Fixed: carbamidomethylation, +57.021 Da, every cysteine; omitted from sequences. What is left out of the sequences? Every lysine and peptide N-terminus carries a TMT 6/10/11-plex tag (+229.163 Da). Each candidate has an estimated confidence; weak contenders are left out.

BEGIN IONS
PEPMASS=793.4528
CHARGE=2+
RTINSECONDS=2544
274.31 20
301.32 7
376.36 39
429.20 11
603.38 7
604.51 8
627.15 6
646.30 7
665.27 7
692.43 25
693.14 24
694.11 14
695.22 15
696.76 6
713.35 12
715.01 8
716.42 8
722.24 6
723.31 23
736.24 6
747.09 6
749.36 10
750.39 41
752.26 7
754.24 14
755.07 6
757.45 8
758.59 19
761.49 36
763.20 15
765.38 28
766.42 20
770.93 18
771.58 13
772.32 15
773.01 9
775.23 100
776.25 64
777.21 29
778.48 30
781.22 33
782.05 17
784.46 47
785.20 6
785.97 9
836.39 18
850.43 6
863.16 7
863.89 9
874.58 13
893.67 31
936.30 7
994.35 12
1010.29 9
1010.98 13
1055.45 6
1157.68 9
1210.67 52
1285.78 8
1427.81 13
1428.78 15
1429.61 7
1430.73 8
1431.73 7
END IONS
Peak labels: y1 (376.36) | y4 (693.14) | y5 (750.39) | y8 (1157.68) | y9 (1285.78) | b1 (301.32) | b2 (429.20) | b4 (723.31) | b5 (836.39) | b6 (893.67) | b7 (994.35) | b9 (1210.67) | precursor-H2O²⁺ (784.46) | y4 M+1 (694.11)
Putative IDs:
1. AQFFLGTTN(deam)K | 0.99
Modified residues: deamidation on N9; Theoretical neutral mass: 1584.8917 Da; Precursor error: -0.4 ppm; Matched intensity: 30%; Cleavages seen: 7 of 9; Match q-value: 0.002; From protein: Armadillo repeat-containing protein 1 (Armc1, Q9D7A8); Organism: Mus musculus; Observed mass: 1584.891 Da; Order taken from the database: T8-N9

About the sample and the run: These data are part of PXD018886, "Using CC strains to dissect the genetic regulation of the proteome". Organism(s): Mus musculus. Experimental condition: material: liver; strain: Collaborative Cross inbred strains (mixed); mixed: 10 Collaborative Cross mice of both sexes plus pooled reference channel. Proteins were subjected to digestion with trypsin. Fragmentation by CID; spectra measured on Orbitrap Fusion Lumos. MS2 resolution: low (0.5 m/z tolerance).